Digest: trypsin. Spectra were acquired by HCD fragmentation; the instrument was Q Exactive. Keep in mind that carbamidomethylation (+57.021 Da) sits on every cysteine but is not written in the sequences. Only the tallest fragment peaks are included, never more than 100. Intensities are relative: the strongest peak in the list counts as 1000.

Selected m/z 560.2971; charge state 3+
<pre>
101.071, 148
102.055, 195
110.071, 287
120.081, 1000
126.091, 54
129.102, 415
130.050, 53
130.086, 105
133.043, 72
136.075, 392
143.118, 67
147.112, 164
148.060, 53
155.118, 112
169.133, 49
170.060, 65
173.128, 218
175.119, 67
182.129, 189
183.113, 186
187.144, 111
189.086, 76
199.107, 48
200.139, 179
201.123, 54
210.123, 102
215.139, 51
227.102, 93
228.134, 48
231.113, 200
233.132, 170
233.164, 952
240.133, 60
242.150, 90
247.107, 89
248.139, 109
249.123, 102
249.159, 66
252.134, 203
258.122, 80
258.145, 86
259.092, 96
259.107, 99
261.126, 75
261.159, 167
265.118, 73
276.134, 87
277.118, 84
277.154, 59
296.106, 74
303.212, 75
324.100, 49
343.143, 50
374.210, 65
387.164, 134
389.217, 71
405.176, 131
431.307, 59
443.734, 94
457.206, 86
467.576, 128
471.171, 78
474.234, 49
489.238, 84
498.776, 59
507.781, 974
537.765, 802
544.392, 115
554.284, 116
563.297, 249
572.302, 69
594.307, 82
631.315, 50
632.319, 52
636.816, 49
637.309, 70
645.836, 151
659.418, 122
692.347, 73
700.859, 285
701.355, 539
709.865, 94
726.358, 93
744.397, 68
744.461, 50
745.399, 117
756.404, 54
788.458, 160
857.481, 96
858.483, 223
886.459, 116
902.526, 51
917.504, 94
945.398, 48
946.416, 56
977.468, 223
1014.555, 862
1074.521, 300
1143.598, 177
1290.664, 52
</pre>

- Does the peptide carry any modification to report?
  No reportable modification.

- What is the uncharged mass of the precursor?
  With 1.00728 as the proton mass, (m/z − 1.00728) × 3 = 1677.869 Da.

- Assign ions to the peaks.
  immonium F = 120.081; y8²⁺ = 507.781; a2 = 233.164; y8 = 1014.555; y11-NH3²⁺ = 701.355; y1-H2O = 129.102; y11-H2O²⁺ = 700.859; y9-H2O²⁺ = 563.297; immonium E = 102.055; y9 = 1143.598; b2 = 261.159; y1 = 147.112; y6 = 788.458; y10²⁺ = 645.836; immonium Q = 101.071; QFE-H2O internal = 387.164; QFE internal = 405.176; y5 = 659.418; y4 = 544.392; QF-CO internal = 248.139; y1-NH3 = 130.086; FE-CO internal = 249.123; FE-H2O internal = 259.107; EE internal = 259.092; y7 = 917.504; y11²⁺ = 709.865; EP internal = 227.102; IQ internal = 242.150; QF internal = 276.134; FE internal = 277.118; PEED internal = 471.171; y2 = 303.212; b3 = 389.217; y9²⁺ = 572.302; y8-H2O²⁺ = 498.776; y3 = 431.307; y10 = 1290.664; EP-CO internal = 199.107

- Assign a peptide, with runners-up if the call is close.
  FIQFEPEEDIKRK - 0.99